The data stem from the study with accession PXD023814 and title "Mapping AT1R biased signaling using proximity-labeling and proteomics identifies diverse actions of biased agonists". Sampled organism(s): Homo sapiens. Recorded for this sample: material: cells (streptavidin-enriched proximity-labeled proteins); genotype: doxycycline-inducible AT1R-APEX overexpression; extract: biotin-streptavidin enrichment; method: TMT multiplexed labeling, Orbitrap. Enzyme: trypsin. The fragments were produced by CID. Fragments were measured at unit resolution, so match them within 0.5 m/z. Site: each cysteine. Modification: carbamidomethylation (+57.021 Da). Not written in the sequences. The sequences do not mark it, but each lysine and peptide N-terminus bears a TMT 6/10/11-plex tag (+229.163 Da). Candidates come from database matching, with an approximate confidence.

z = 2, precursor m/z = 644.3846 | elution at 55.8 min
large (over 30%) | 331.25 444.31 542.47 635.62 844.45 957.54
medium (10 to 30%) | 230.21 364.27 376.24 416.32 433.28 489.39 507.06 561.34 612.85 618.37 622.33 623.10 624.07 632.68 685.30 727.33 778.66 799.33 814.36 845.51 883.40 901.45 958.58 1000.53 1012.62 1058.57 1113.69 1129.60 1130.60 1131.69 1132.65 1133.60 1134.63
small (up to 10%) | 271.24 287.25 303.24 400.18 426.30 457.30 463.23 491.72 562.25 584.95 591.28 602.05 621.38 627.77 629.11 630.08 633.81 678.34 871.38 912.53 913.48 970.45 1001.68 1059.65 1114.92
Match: TLPWSSVLR 99%
Formula: C57[13C]4H99N14[15N]O15 | Monoisotopic mass: 1286.7550 Da | Matched intensity: 46% | Cleavages seen: 7 of 8 | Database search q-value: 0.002 | Protein match: TBC1 domain family member 10A (TBC1D10A, Q9BXI6) | Protein positions: 282-290 | Observed mass: 1286.755 Da | Order taken from the database: P3-W4
Interpreted peaks: y2-17 = 271.24; a1 = 303.24; b1 = 331.25; a2 = 416.32; b2-18 = 426.30; b2 = 444.31; y4-17 = 457.30; y5 = 561.34; precursor-18(2+) = 635.62; b4 = 727.33; b5 = 814.36; y7 = 844.45; y7 M+1 = 845.51; b6-18 = 883.40; b6 = 901.45; y8 = 957.54; y8 M+1 = 958.58; b7 = 1000.53; b7 M+1 = 1001.68; b8 = 1113.69